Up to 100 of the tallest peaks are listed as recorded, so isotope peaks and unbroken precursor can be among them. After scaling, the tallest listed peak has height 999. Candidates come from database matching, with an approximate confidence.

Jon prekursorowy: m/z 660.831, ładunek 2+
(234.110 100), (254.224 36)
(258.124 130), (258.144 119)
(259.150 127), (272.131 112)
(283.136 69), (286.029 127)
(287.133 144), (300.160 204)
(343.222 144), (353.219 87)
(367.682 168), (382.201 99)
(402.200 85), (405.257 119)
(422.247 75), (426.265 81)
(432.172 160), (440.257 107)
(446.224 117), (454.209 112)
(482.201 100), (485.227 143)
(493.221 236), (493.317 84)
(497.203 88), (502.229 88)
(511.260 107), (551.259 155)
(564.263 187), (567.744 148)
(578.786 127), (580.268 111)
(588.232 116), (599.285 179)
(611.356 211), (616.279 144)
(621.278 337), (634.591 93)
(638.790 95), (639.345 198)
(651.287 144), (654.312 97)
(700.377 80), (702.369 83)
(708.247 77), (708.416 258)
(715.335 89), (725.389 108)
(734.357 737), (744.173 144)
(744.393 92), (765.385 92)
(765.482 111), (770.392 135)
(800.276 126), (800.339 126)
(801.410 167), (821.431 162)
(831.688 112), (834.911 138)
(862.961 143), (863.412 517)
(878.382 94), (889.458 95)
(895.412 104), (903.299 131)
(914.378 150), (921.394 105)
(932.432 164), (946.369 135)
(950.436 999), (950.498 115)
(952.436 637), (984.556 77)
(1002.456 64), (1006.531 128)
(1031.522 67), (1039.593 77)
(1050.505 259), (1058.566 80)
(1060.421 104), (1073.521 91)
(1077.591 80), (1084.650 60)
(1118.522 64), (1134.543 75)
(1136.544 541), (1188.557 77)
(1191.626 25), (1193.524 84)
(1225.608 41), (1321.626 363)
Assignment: ALSVSELQSAC[Carbamidomethyl]R (confidence 99%)
Modified residues: carbamidomethylation on C11
Calculated mass: 1319.6503 Da
Cleavages seen: 6 of 11
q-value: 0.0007
Protein match: LETM1 domain-containing protein LETM2, mitochondrial (Letm2, Q7TNU7)
Stretches of unproven order: A1-L2, S3-V4, S9-R12
Peak identities: 493.221 (y(4)) | 621.278 (y(5)) | 734.357 (y(6)) | 367.682 (y(6)++) | 863.412 (y(7)) | 950.436 (y(8)) | 1136.544 (y(10)) | 700.377 (b(7)) | 932.432 (y(8)-H2O) | 1118.522 (y(10)-H2O) | 353.219 (b(4)-H2O) | 440.257 (b(5)-H2O) | 287.133 (int. QSA)

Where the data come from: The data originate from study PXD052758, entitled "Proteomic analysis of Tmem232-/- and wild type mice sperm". Derived from Mus musculus. Sample details: material: sperm from caudal epididymis; time: 8 weeks old; multiplexed genotypes: Tmem232 knockout and wild type. The peptides result from digestion with trypsin. Instrument of acquisition: timsTOF Pro. Where isotope peaks gave a fragment's charge, it was converted to its singly charged m/z.